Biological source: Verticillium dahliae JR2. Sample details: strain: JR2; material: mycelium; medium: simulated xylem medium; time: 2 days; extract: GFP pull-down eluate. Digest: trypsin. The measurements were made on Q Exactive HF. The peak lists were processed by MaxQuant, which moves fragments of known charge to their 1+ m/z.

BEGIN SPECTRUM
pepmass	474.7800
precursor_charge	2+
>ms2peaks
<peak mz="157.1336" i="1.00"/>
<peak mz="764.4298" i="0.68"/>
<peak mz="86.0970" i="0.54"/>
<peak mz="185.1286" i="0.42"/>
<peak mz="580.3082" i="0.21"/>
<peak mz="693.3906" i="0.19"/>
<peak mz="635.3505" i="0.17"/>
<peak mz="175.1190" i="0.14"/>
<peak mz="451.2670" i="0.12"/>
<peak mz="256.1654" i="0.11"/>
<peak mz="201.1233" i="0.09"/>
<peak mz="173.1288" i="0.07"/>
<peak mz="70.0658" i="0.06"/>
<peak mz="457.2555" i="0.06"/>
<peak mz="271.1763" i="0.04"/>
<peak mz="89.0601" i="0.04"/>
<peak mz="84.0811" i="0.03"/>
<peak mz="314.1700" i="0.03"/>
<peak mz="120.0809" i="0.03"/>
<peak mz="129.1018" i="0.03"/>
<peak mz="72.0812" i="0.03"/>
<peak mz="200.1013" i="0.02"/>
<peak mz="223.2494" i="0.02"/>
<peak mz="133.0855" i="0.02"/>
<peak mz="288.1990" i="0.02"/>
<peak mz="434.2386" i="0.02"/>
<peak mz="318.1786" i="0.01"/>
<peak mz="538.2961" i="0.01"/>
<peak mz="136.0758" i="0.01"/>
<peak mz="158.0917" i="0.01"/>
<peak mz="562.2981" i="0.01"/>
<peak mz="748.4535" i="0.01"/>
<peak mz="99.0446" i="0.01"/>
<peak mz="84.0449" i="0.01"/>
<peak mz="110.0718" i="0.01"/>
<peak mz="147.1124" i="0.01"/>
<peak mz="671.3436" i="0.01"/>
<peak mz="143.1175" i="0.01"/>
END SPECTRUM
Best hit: AIALEYLR (99%)
Modified residues: none
Chemical formula: C44H73N11O12
Error: +1.5 ppm
Explained intensity: 82%
Bond coverage: 5 of 7
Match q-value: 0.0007
Protein's organism: Verticillium dahliae
Neutral mass: 947.545 Da
Order taken from the database: A1-I2, Y6-L7
Peaks accounted for:
y1 175.12
y3 451.27
y4 580.31
y5 693.39
y6 764.43
b2 185.13
b3 256.17
y1-NH3 158.09
y2-NH3 271.18
y3-NH3 434.24
y4-H2O 562.30
a2 157.13
internal-ALE 314.17
immonium E-H2O 84.04
immonium L/I 86.10
immonium Y 136.08